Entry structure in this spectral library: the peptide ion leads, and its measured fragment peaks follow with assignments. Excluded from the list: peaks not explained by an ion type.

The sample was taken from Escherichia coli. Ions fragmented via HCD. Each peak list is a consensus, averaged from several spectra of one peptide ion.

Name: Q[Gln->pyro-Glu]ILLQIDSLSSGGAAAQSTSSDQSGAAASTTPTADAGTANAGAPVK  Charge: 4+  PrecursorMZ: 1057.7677
129.103 | 48 <y1-H2O>
130.087 | 98 <y1-NH3>
143.082 | 54 <internal AA>
147.113 | 177 <y1>
197.129 | 125 <a2>
310.213 | 117 <a3>
338.208 | 820 <b3>
343.234 | 502 <y3>
357.177 | 177 <internal QID>
414.272 | 92 <y4>
423.297 | 344 <a4>
451.292 | 844 <b4>
470.264 | 75 <internal LQID>
471.295 | 137 <y5>
542.333 | 96 <y6>
579.351 | 627 <b5>
656.379 | 138 <y7>
670.845 | 237 <y15++>
692.436 | 460 <b6>
721.373 | 53 <y16++>
727.416 | 129 <y8>
807.463 | 65 <b7>
876.483 | 62 <b8-H2O>
885.481 | 315 <y10>
956.519 | 214 <y11>
989.577 | 83 <b9-H2O>
1071.547 | 239 <y12>
1142.583 | 136 <y13>
1243.631 | 73 <y14>
1322.677 | 96 <y15-H2O>
1340.684 | 1000 <y15>
1441.732 | 134 <y16>
1542.780 | 77 <y17>
1629.813 | 91 <y18>
Est. probability: 0.99